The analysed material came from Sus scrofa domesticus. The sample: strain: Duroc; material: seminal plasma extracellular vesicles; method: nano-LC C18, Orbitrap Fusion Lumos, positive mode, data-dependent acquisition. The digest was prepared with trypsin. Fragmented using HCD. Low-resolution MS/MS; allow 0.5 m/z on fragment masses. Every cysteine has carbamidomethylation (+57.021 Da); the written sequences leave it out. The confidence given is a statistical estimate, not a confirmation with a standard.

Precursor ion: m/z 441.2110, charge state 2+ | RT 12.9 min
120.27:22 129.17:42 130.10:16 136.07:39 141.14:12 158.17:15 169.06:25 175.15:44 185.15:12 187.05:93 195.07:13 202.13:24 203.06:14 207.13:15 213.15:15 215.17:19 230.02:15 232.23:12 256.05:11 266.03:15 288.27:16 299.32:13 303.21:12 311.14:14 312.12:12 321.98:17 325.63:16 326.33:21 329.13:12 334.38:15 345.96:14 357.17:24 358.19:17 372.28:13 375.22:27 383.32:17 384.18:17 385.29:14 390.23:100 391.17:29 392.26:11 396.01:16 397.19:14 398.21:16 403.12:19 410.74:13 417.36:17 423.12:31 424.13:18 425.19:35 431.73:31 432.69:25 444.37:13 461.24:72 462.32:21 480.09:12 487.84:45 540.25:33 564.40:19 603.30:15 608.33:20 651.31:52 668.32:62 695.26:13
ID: EGSFAGTGR 0.99
Modifications: none | Calculated mass: 880.4039 Da | Precursor mass error: +4.0 ppm | Bond coverage: 6 of 8 | Measured neutral mass: 880.407 Da | Peptide ends: one end was not made by the enzyme
Ion assignments: {"y4": 390.23, "b2": 187.05, "y5": 461.24, "y1": 175.15, "parent-H2O(2+)": 431.73, "y4 iso1": 391.17, "b2-H2O": 169.06, "y5 iso1": 462.32, "y6": 608.33, "y2-NH3": 215.17, "b4-H2O": 403.12, "y2": 232.23, "b3-H2O": 256.05}